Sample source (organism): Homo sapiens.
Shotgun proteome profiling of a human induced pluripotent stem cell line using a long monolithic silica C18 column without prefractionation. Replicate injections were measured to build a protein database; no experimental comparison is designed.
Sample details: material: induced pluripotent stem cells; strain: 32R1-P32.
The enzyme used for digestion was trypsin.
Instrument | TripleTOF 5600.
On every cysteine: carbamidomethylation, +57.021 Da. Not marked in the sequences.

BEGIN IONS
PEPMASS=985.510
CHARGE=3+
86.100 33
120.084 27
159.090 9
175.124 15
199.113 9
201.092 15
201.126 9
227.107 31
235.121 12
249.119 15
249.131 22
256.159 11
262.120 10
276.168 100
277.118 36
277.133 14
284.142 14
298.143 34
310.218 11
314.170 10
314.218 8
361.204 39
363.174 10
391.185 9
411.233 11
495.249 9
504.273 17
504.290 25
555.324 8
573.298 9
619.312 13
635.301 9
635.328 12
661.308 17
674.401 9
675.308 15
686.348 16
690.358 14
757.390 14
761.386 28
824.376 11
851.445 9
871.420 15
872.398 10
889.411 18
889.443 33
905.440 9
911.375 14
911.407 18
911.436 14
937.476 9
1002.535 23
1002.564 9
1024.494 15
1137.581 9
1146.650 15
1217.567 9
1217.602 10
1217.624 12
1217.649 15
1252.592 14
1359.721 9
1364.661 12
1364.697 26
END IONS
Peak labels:
175.124  y1 +R
361.204  y2 +W
661.308  y5 +GQD
824.376  y6 +Y
911.407  y7 +S
1024.494  y8 +I
1137.581  y9 +L
1252.592  y10 +D
201.126  b2 +VT
86.100  imm L/I
120.084  imm F
159.090  imm W
Best hit: VTASGFPVILSAPWYLDLISYGQDWR, probability 0.90
Formula: C141H204N32O38 | Backbone bonds with an ion: 9 of 25 | Protein's organism: Homo sapiens | Residues whose order the peaks leave open: V1-T2, A3-L16, G22-D24